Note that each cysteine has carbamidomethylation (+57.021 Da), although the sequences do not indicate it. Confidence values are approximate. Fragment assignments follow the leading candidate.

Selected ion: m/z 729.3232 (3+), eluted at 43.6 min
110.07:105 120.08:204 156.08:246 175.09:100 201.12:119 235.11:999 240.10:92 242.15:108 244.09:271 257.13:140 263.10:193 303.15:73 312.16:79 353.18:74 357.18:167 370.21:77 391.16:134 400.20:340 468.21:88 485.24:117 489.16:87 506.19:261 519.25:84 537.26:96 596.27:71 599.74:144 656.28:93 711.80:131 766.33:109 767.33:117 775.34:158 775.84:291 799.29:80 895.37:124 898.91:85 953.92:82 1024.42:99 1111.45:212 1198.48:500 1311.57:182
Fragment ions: 110.07 Imm-H, 120.08 Imm-F, 156.08 y1, 201.12 internal-LS, 235.11 a2, 242.15 internal-IQ, 244.09 internal-QD, 257.13 internal-QQ, 263.10 b2, 303.15 y2, 357.18 internal-QDI, 370.21 internal-IQQ, 391.16 b3, 400.20 y3, 485.24 internal-QDIQ, 489.16 b4-NH3, 506.19 b4, 519.25 y4-H2O, 537.26 y4, 599.74 y10++, 656.28 y11++, 711.80 y12-NH3++, 766.33 y6, 775.34 y13-H2O++, 775.84 y13-NH3++, 895.37 y7, 953.92 y16-NH3++, 1024.42 y8, 1111.45 y9, 1198.48 y10, 1311.57 y11
Best candidate: DFQDIQQLSSEENDHPFH
ID confidence: very strong
Calculated monoisotopic mass: 2184.9348 Da
Precursor error: +5.9 ppm
Share of listed intensity explained: 88%
Backbone bonds with an ion: 13 of 17
Protein match: Asialoglycoprotein receptor 2 (ASGR2, P07307)
Taxon: Homo sapiens
Observed mass: 2184.948 Da

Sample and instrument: Sample species: Homo sapiens. Ion dissociation was performed by HCD.